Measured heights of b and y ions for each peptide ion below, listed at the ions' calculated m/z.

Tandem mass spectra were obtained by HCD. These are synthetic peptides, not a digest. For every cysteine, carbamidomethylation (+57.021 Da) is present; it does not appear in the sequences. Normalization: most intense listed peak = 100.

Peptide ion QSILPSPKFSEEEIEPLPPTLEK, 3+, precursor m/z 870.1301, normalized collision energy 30
147.1128 2 y1
216.0979 13 b2
276.1554 2 y2
329.1819 29 b3
342.7000 13 y6²⁺
399.2420 1 y7²⁺
442.2660 14 b4
447.7684 9 y8²⁺
490.2871 1 y4
587.3399 7 y5
626.3508 2 b6
672.3457 3 b12²⁺
684.3926 100 y6
736.8670 9 b13²⁺
793.4091 3 b14²⁺
797.4767 4 y7
857.9304 1 b15²⁺
894.5295 82 y8
906.4567 1 b16²⁺
992.0197 4 y17²⁺
1023.5721 22 y9
1035.5356 3 y18²⁺
1084.0621 21 y19²⁺
1136.6561 7 y10
1140.6041 7 y20²⁺
1197.1461 3 y21²⁺
1231.6387 1 b22²⁺
1265.6987 3 y11
1343.6842 2 b12
1472.7268 6 b13
1585.8108 2 b14
1714.8534 3 b15
1757.8844 1 y15

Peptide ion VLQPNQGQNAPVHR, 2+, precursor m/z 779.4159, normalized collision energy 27
175.1190 8 y1
213.1598 14 b2
312.1779 6 y2
341.2183 21 b3
508.2990 19 y4
560.7839 4 y10²⁺
579.3362 4 y5
609.3104 100 y11²⁺
673.3396 13 y12²⁺
680.3726 3 b6
693.3791 3 y6
729.8817 2 y13²⁺
878.4591 13 y8
979.4955 2 b9
1006.5177 6 y9
1050.5327 5 b10
1120.5607 3 y10
1217.6134 64 y11
1345.6720 2 y12
1383.7128 3 b13

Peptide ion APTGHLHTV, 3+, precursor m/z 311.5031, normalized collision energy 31
110.0706 100 immonium H
118.0863 12 y1
169.0972 2 b2
219.1339 28 y2
303.6715 7 y5²⁺
332.1823 6 y6²⁺
356.1928 38 y3
382.7061 5 y7²⁺
469.2769 5 y4
663.3573 6 y6
764.4050 9 y7

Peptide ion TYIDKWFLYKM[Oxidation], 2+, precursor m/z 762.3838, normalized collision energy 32
166.0532 72 y1
265.1183 100 b2
294.1482 86 y2
457.2115 53 y3
570.2956 33 y4
717.3640 34 y5
1146.5652 40 y8

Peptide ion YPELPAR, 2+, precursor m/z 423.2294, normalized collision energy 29
175.1190 7 y1
228.6501 1 y4²⁺
246.1561 1 y2
261.1234 6 b2
341.6978 100 y6²⁺
343.2088 37 y3
390.1660 4 b3
456.2929 42 y4
503.2500 1 b4
585.3355 54 y5
682.3882 31 y6

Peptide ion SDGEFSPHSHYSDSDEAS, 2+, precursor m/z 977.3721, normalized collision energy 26
106.0499 1 y1
177.0870 2 y2
203.0663 3 b2
260.0877 3 b3
306.1296 2 y3
389.1303 8 b4
536.1987 6 b5
622.7520 3 b11²⁺
623.2308 6 b6
666.2604 2 y12²⁺
666.2680 2 b12²⁺
710.2475 2 y7
723.7815 12 b13²⁺
767.2975 5 b14²⁺
783.3106 4 y14²⁺
824.8110 47 b15²⁺
857.3424 6 b8
876.3426 13 y16²⁺
889.3323 100 b16²⁺
924.8508 85 b17²⁺
933.8561 3 y17²⁺
944.3745 3 b9
1081.4333 7 b10
1097.4017 3 y10
1234.4607 4 y11
1244.4967 9 b11
1331.5134 28 y12
1331.5287 28 b12
1418.5455 13 y13
1446.5557 9 b13
1565.6139 7 y14
1648.6146 5 b15
1777.6572 2 b16

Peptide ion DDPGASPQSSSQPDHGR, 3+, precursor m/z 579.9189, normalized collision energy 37
175.1190 6 y1
185.1033 3 y3²⁺
231.0612 10 b2
232.1404 12 y2
291.1432 21 y5²⁺
369.1993 79 y3
385.1354 3 b4
442.2045 1 y8²⁺
456.1725 3 b5
484.2263 8 y4
485.7205 4 y9²⁺
543.2045 2 b6
549.7498 3 y10²⁺
581.2791 100 y5
598.2762 35 y11²⁺
641.7922 8 y12²⁺
677.3107 2 y13²⁺
705.8215 5 y14²⁺
709.3376 8 y6
754.3478 7 y15²⁺
796.3696 18 y7
883.4017 17 y8
970.4337 38 y9
1098.4923 8 y10
1195.5450 13 y11
1282.5770 1 y12

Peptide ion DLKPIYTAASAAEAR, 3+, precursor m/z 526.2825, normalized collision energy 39
175.1190 34 y1
223.6215 2 y4²⁺
246.1561 72 y2
259.1401 2 y5²⁺
302.6561 1 y6²⁺
357.2133 6 b3
365.7103 1 b6²⁺
375.1987 24 y3
416.2342 3 b7²⁺
446.2358 69 y4
451.7527 1 b8²⁺
454.2660 5 b4
517.2729 59 y5
567.3501 38 b5
604.3049 100 y6
675.3420 60 y7
730.4134 19 b6
731.4066 6 y14²⁺
746.3792 24 y8
831.4611 12 b7
847.4268 8 y9
902.4982 5 b8
973.5353 1 b9
1010.4902 2 y10

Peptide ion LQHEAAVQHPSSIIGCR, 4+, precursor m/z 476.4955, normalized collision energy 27
168.0784 1 y2²⁺
175.1190 5 y1
196.5892 2 y3²⁺
242.1499 4 b2
253.1312 12 y4²⁺
254.6293 1 b4²⁺
290.1479 2 b5²⁺
325.6665 1 b6²⁺
335.1496 5 y2
371.1930 1 b10³⁺
375.2007 9 b7²⁺
379.2088 5 b3
392.1711 100 y3
400.2036 1 b11³⁺
429.2143 1 b12³⁺
439.2299 1 b8²⁺
445.2317 5 y8²⁺
505.2551 51 y4
507.7594 7 b9²⁺
508.2514 8 b4
554.6107 2 y15³⁺
556.2858 2 b10²⁺
577.7904 2 y10²⁺
579.2885 6 b5
597.2969 1 y16³⁺
599.8018 7 b11²⁺
618.3392 2 y5
627.3246 4 y11²⁺
643.3178 37 b12²⁺
650.3256 8 b6
662.8431 3 y12²⁺
698.3617 1 y13²⁺
699.8599 16 b13²⁺
705.3712 2 y6
749.3940 3 b7
756.4019 1 b14²⁺
762.8830 1 y14²⁺
792.4033 2 y7
877.4526 4 b8
889.4560 6 y8
1014.5115 5 b9